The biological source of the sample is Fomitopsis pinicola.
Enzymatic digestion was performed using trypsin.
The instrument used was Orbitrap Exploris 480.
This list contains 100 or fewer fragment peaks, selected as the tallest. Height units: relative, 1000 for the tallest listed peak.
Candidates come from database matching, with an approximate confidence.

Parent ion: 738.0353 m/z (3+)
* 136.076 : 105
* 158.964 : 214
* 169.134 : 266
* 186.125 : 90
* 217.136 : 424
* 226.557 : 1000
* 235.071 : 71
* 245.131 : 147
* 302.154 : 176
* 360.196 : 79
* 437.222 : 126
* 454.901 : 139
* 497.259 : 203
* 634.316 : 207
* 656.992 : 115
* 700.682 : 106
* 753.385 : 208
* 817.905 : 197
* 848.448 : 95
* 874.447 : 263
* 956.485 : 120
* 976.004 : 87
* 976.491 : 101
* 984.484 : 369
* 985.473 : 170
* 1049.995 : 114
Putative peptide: IMGYIESGKQEGATLHHGGAR
Match confidence: near certain, 99%
Mods: none
Molecular formula: C94H150N30O30S
Calculated monoisotopic mass: 2211.0855 Da
Share of listed intensity explained: 53%
Bond coverage: 11 of 20
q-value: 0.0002
Protein match: Aldehyde dehydrogenase domain-containing protein (FOMPIDRAFT_1131909, S8DX43)
Location: 352-372
Neutral mass: 2211.084 Da
Marked peaks: y4 at 360.20 | y5 at 497.26 | y6 at 634.32 | y8 at 848.45 | y10 at 976.49 | y15++ at 753.39 | y16++ at 817.91 | y17++ at 874.45 | y19++ at 984.48 | y20++ at 1050.00 | b2 at 245.13 | b3 at 302.15 | a2 at 217.14 | GK internal at 186.13 | Y immonium at 136.08